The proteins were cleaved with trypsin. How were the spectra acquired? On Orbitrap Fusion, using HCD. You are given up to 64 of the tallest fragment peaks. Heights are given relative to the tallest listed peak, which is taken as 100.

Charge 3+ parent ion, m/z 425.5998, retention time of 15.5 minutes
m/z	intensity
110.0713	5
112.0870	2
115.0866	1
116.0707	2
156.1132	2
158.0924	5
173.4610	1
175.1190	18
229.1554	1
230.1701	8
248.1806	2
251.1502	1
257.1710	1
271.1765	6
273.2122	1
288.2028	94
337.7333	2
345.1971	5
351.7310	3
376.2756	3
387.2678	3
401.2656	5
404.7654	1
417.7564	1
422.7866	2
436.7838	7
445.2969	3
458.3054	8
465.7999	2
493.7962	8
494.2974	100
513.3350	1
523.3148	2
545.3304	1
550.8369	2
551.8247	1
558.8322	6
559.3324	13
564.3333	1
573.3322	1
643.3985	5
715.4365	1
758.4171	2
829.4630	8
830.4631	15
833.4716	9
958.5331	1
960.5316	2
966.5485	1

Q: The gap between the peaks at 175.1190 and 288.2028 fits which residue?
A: The gap amounts to 113.0838; the matching residue is leucine or isoleucine (L/I) at residue mass 113.0841.

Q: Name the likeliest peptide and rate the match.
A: (tmt)-DK(tmt)VADLR - secure

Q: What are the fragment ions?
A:
112.09 → R-NH3 immonium
158.09 → y1-NH3
175.12 → y1
230.17 → whole tag
271.18 → y2-NH3
288.20 → y2
345.20 → b1
351.73 → b2++
401.27 → b3++
436.78 → b4++
465.80 → y6++
494.30 → b5++
550.84 → b6++
573.33 → y5
643.40 → K(tmt)VAD internal